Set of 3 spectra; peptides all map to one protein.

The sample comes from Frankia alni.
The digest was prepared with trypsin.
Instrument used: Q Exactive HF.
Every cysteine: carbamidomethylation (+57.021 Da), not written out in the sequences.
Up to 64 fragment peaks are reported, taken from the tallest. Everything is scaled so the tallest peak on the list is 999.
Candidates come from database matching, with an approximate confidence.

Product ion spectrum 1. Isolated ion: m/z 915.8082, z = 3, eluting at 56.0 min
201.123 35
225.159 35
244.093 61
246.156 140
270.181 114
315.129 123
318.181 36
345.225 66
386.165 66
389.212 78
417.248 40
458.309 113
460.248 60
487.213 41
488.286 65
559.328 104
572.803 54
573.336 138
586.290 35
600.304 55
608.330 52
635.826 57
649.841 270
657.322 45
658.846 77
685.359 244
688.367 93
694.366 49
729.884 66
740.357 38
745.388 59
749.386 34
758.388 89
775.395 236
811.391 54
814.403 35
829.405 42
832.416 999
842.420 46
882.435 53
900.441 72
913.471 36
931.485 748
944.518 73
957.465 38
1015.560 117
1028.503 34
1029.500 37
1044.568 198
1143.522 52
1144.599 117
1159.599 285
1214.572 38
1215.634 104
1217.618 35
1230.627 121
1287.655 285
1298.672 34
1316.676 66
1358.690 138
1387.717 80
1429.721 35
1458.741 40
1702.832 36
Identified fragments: y2 (246.156); y3 (345.225); y4 (458.309); y5 (573.336); y6 (688.367); y7 (775.395); y8 (832.416); y9 (931.485); y10 (1044.568); y11 (1159.599); y12 (1230.627); y13 (1287.655); y14 (1358.690); y15 (1429.721); b3 (270.181); b4 (417.248); b5 (488.286); b6 (559.328); b8 (745.388); b10 (944.518); b11 (1015.560); b12 (1144.599); b12^2+ (572.803); b13 (1215.634); b13^2+ (608.330); b14 (1316.676); b14^2+ (658.846); b15 (1387.717); b15^2+ (694.366); b16 (1458.741); b16^2+ (729.884); b17^2+ (758.388); y8-18 (814.403); y9-18 (913.471); y13-17^2+ (635.826); b14-18 (1298.672); b14-18^2+ (649.841); b15-18^2+ (685.359); b17-18^2+ (749.386); b19-18^2+ (842.420); internal-GAD (244.093); internal-AGAD (315.129); internal-AVF (318.181)
Best candidate: VAVFAAGEKAAEATAAGADIVGSDDLVAR
Confidence in the match: very high, 99%

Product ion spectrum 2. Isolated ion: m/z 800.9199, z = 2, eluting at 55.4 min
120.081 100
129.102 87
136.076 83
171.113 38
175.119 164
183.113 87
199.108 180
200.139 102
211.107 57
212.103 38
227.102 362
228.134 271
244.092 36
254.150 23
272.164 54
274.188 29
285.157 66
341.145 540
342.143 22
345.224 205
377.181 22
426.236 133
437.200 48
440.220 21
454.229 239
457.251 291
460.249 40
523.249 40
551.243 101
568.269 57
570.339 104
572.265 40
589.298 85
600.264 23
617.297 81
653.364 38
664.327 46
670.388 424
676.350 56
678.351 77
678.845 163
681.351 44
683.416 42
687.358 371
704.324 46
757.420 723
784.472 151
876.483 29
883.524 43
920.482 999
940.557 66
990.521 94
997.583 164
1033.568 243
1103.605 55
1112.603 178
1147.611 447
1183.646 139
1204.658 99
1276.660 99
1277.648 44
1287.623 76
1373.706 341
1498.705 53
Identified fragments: y1 (175.119); y2 (274.188); y3 (345.224); y4 (460.249); y6 (670.388); y7 (757.420); y8 (920.482); y9 (1033.568); y10 (1147.611); y11 (1276.660); y12 (1373.706); y12^2+ (687.358); b2 (228.134); b4 (454.229); b5 (568.269); b6 (681.351); y6-17 (653.364); y12-18^2+ (678.351); y12-17^2+ (678.845); b2-17 (211.107); b4-17 (437.200); b5-17 (551.243); b6-17 (664.327); a2 (200.139); a4 (426.236); internal-AV (171.113); internal-PE-28 (199.108); internal-NP (212.103); internal-PE (227.102); internal-EN (244.092); internal-NPE (341.145); internal-PENLY (617.297); internal-PENLYS (704.324); imm Y (136.076)
Best candidate: INPENLYSPLDAVR
Confidence in the match: very high, 99%

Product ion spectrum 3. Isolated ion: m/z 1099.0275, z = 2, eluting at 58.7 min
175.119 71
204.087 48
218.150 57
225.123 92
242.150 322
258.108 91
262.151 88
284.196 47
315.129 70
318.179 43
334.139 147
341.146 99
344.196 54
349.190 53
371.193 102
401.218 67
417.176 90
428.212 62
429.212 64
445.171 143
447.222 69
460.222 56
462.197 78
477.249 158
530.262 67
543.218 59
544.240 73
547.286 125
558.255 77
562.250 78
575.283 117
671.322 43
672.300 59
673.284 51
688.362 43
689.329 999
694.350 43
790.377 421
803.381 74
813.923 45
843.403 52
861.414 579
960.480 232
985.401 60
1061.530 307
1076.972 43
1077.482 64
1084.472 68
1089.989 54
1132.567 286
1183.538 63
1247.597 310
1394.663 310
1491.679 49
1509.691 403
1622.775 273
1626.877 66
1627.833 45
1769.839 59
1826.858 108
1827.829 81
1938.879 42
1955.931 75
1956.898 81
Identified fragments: y2 (218.150); y3 (349.190); y4 (477.249); y6 (689.329); y7 (790.377); y8 (861.414); y9 (960.480); y10 (1061.530); y11 (1132.567); y12 (1247.597); y13 (1394.663); y14 (1509.691); y15 (1622.775); y16 (1769.839); y17 (1826.858); b2 (242.150); b3 (371.193); b4 (428.212); b5 (575.283); b6 (688.362); y4-17 (460.222); y6-18 (671.322); y6-17 (672.300); y8-18 (843.403); y18-17 (1938.879); b2-17 (225.123); b5-17 (558.255); a5 (547.286); internal-QE (258.108); internal-QEG (315.129); internal-GFL (318.179); internal-EGF (334.139); internal-PDQ (341.146); internal-EGFL (447.222); internal-QEGF (462.197)
Best candidate: IQEGFLDFDATVATPDQMAK
Confidence in the match: very high, 99%

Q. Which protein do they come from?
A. Large ribosomal subunit protein uL1 (rplA, Q0RRT5).

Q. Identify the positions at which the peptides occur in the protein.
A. INPENLYSPLDAVR (14-27), VAVFAAGEKAAEATAAGADIVGSDDLVAR (74-102), IQEGFLDFDATVATPDQMAK (103-122).

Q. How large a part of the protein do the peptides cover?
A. The peptides cover 63 of the 238 residues, i.e. 26%.